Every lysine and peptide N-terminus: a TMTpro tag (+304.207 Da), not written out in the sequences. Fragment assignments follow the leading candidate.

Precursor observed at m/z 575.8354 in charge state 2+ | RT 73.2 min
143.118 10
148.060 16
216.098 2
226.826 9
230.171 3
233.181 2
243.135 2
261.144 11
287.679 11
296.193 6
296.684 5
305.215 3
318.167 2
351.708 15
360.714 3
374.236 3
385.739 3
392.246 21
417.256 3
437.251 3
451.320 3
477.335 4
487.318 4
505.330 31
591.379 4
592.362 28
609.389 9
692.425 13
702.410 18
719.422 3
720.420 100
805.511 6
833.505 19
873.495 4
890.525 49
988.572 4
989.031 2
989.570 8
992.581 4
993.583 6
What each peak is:
mz,ion
148.060,y1
216.098,internal SQ
243.135,y2-H2O
261.144,y2
305.215,tag ion
318.167,y3
392.246,b1
477.335,a2
487.318,b2-H2O
505.330,b2
592.362,b3
692.425,a4
702.410,b4-H2O
720.420,b4
805.511,a5
833.505,b5
873.495,b6-NH3
890.525,b6
Matches:
- SLSQLGLE - almost certain
Chemical formula: C44[13C]7H88N10[15N]2O17
Theoretical neutral mass: 1149.6566 Da
Mass error: -0.3 ppm
Matched intensity: 74%
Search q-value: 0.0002
Protein's organism: Bdellovibrio bacteriovorus
Precursor neutral mass: 1149.656 Da
Order not fixed by the main ion series: none

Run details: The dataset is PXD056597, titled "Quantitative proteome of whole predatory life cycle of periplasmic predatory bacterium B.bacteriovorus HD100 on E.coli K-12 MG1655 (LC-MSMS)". Origin (species): Bdellovibrio bacteriovorus HD100. The study measures the proteome of the predatory bacterium Bdellovibrio bacteriovorus HD100 across its whole predatory life cycle on Escherichia coli K-12 MG1655 prey, sampling from 15 min to 7 h after mixing, plus attack-phase predator and prey-only controls. Each biological replicate (five in total) was TMTpro 18-plex labelled with a pooled reference, then fractionated at high pH before LC-MS/MS. Conditions of this sample: strain: HD100 and K-12 MG1655; material: cell pellet; genotype: wild type; medium: Ca/HEPES buffer. Enzyme: trypsin. Measurements were performed with Orbitrap Fusion Lumos as the instrument.